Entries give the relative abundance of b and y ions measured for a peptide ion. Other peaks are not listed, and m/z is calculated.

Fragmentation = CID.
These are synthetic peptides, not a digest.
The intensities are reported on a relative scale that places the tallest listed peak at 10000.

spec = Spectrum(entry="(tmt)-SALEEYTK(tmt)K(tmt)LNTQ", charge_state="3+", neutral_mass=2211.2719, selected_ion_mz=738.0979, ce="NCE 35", masses=np.array([248.1241, 317.2022, 388.2393, 501.3234, 595.3871, 630.3660, 645.9109, 690.8924, 727.4426, 759.4086, 791.9639, 832.5090, 856.4852, 869.5214, 913.0272, 922.4719, 926.0634, 948.5458, 983.0848, 1023.5196, 1033.6086, 1189.7668, 1290.8146, 1380.7775]), heights=np.array([714, 2143, 3570, 3570, 2500, 10000, 5715, 6072, 9643, 8570, 9285, 4643, 5357, 5000, 6072, 2857, 2143, 8570, 8213, 1429, 1429, 714, 714, 714]), assignment=["y_2", "b_1", "b_2", "b_3", "y_6++", "b_4", "y_7++", "b_8++", "y_8++", "b_5", "y_9++", "y_5", "y_10++", "b_9++", "y_11++", "b_6", "b_10++", "y_12++", "b_11++", "b_7", "b_12++", "y_6", "y_7", "b_8"])

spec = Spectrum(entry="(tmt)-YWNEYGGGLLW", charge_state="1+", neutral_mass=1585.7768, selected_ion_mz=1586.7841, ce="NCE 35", masses=np.array([579.3129, 693.3558, 822.3984, 985.4617, 1042.4832, 1099.5046, 1156.5261, 1194.5579, 1269.6101, 1382.6942]), heights=np.array([400, 900, 2400, 2400, 1400, 1400, 3501, 200, 8198, 10000]), assignment=["b_2", "b_3", "b_4", "b_5", "b_6", "b_7", "b_8", "y_10", "b_9", "b_10"])

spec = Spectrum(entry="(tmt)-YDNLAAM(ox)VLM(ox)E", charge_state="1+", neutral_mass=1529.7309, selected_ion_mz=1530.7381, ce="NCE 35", masses=np.array([507.2483, 508.2605, 622.3034, 725.3208, 735.3875, 796.3579, 806.4246, 877.4617, 909.4420, 1023.4849, 1024.4971, 1123.5656, 1138.5118, 1236.6495, 1383.6849]), heights=np.array([200, 2300, 1600, 100, 3601, 100, 6299, 7002, 200, 800, 5698, 8599, 100, 10000, 4700]), assignment=["y_4", "b_2", "b_3", "y_6", "b_4", "y_7", "b_5", "b_6", "y_8", "y_9", "b_7", "b_8", "y_10", "b_9", "b_10"])

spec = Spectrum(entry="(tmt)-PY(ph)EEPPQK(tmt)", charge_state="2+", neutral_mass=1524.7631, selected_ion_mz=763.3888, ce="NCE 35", masses=np.array([376.2757, 504.3343, 570.2526, 600.2810, 601.3871, 698.4398, 699.2952, 827.4824, 828.3378, 925.3906, 956.5250, 1150.5020, 1199.5547]), heights=np.array([2200, 500, 500, 200, 1000, 10000, 5698, 1500, 8198, 500, 500, 1200, 400]), assignment=["y_1", "y_2", "b_2", "y_7++", "y_3", "y_4", "b_3", "y_5", "b_4", "b_5", "y_6", "b_7", "y_7"])

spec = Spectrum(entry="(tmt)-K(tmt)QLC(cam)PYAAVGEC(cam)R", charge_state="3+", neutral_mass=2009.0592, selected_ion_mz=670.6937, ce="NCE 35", masses=np.array([261.1105, 294.2177, 335.1496, 346.1632, 358.2470, 414.7890, 464.1922, 494.8043, 511.7398, 521.2137, 543.3307, 587.4281, 591.7552, 620.2820, 624.8624, 648.2972, 660.3809, 691.3192, 695.8995, 715.4867, 745.4337, 762.3563, 773.9445, 828.5707, 838.4658, 918.4811, 925.4196, 988.6014, 1022.4724, 1182.5031, 1248.7175, 1295.5872, 1423.6456]), heights=np.array([100, 600, 3799, 100, 2200, 2900, 100, 10000, 900, 1200, 500, 700, 500, 1300, 4299, 400, 4299, 2000, 6602, 400, 3401, 2000, 1899, 600, 7100, 1600, 2500, 900, 5601, 1100, 100, 300, 100]), assignment=["y_4++", "b_1++", "y_2", "y_6++", "b_2++", "b_3++", "y_3", "b_4++", "y_9++", "y_4", "b_5++", "b_1", "y_10++", "y_5", "b_6++", "y_11++", "b_7++", "y_6", "b_8++", "b_2", "b_9++", "y_7", "b_10++", "b_3", "b_11++", "b_12++", "y_8", "b_4", "y_9", "y_10", "b_6", "y_11", "y_12"])